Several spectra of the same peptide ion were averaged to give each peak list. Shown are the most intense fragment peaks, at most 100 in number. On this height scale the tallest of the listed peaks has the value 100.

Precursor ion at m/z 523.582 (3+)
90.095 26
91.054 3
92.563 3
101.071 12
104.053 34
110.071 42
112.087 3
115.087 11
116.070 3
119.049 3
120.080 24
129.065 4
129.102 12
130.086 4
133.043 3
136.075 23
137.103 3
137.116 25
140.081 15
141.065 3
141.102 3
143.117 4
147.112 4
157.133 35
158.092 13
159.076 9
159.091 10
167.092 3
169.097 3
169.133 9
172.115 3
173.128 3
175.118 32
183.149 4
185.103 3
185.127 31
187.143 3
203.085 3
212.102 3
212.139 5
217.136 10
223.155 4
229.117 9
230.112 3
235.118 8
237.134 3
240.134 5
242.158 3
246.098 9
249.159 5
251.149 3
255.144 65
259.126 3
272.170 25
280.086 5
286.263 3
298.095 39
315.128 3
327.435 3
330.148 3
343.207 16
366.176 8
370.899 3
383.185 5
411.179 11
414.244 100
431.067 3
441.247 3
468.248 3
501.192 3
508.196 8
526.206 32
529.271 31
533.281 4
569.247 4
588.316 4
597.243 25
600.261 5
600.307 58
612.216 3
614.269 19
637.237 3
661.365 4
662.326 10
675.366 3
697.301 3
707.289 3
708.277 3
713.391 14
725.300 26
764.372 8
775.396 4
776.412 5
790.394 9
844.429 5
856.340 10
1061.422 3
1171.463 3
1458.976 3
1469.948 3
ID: C(+57.02)HLDAQMIADAAPR
Conf.: 99%
Explained intensity: 65% | Bond coverage: 12 of 13 | Protein's organism: Escherichia coli | Order taken from the database: C1-H2
Assignments: 101.071 = immonium Q | 104.053 = immonium M | 110.071 = immonium H | 112.087 = immonium R-NH3 | 133.043 = a1 | 141.102 = int. AP-CO | 157.133 = int. IA-CO | 158.092 = y1-NH3 | 169.097 = int. AP | 175.118 = y1 | 185.127 = int. IA | 223.155 = int. HL-CO | 229.117 = int. LD | 240.134 = int. AAP | 251.149 = int. HL | 255.144 = y2-NH3 | 272.170 = y2 | 280.086 = b2-H2O | 298.095 = b2 | 315.128 = int. DAQ | 343.207 = y3 | 366.176 = int. HLD | 383.185 = a3 | 411.179 = b3 | 414.244 = y4 | 508.196 = b4-H2O | 526.206 = b4 | 529.271 = y5 | 569.247 = b10-H2O(2+) | 597.243 = b5 | 600.307 = y6 | 697.301 = a6 | 707.289 = b6-H2O | 708.277 = b6-NH3 | 713.391 = y7 | 725.300 = b6 | 844.429 = y8 | 856.340 = b7

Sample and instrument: Biological source: Escherichia coli. Method used for fragmentation: HCD.